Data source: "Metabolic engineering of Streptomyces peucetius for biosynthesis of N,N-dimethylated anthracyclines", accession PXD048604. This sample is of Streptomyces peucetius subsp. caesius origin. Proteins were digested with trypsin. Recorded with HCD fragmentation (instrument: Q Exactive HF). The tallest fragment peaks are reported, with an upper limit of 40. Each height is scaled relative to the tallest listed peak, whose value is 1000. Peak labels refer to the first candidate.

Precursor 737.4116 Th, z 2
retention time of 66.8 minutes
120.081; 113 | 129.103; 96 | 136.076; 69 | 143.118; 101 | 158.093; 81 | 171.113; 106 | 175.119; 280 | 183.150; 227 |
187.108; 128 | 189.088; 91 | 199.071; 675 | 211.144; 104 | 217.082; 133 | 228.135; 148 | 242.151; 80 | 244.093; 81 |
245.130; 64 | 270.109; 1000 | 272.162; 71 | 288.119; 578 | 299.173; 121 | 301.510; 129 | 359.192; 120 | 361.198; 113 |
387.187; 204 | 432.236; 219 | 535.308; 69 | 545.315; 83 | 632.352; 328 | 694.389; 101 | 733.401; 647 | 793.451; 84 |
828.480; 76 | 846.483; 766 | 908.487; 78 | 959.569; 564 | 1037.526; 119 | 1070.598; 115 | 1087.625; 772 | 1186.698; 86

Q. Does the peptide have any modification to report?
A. None to report.

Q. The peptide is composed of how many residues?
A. Number of residues: 13.

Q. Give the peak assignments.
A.
m/z 175.119: y(1)
m/z 361.198: y(2)
m/z 432.236: y(3)
m/z 545.315: y(4)
m/z 632.352: y(5)
m/z 733.401: y(6)
m/z 846.483: y(7)
m/z 959.569: y(8)
m/z 1087.625: y(9)
m/z 1186.698: y(10)
m/z 217.082: b(2)
m/z 288.119: b(3)
m/z 387.187: b(4)
m/z 158.093: y(1)-NH3
m/z 828.480: y(7)-H2O
m/z 1070.598: y(9)-NH3
m/z 535.308: y(9)-H2O^2
m/z 199.071: b(2)-H2O
m/z 270.109: b(3)-H2O
m/z 189.088: a(2)
m/z 359.192: a(4)
m/z 143.118: internal AV-CO
m/z 171.113: internal AV
m/z 228.135: internal VQ
m/z 242.151: internal QL
m/z 272.162: internal TAV
m/z 299.173: internal AVQ

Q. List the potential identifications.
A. DTAVQLLTSLAWR
How sure: almost certain, 99%

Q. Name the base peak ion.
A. The peak at m/z 270.109 is assigned to b(3)-H2O, which represents the first 3 residues (DTA), charge 1+ after loss of water.